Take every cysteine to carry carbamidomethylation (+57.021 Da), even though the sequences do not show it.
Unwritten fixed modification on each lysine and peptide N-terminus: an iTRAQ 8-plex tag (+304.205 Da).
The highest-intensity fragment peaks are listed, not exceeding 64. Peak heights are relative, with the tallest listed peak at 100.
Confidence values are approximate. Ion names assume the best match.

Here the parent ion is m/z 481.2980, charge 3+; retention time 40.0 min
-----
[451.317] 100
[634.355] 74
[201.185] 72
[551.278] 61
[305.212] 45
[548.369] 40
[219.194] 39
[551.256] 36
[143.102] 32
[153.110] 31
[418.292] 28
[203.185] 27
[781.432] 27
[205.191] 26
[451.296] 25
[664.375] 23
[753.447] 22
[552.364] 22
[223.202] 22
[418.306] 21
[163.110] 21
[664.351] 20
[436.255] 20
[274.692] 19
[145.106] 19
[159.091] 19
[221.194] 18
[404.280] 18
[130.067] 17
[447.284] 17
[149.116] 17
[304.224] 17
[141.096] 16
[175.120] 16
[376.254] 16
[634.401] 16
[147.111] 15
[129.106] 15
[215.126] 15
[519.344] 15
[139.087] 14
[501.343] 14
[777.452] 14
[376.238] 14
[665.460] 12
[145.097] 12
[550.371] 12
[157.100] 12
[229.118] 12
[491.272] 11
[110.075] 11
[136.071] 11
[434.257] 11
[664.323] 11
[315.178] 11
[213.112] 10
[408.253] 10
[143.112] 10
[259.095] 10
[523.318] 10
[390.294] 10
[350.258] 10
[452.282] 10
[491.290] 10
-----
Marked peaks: {"intact tag": 305.21, "a1+": 408.25, "b1+": 436.26, "y1+": 451.32, "b2+": 551.28, "y2+": 552.36, "b3+": 664.38, "y3+": 665.46, "b4+": 777.45}
First choice: MDLLLTK
Probability: 0.50
Alternatives: MDIILTK - 0.50
Measured neutral mass: 1440.872 Da

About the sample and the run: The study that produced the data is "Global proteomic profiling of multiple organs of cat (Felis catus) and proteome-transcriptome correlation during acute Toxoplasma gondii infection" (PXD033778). Species sampled: Felis catus. Cleavage enzyme: trypsin. Recorded on TripleTOF 5600.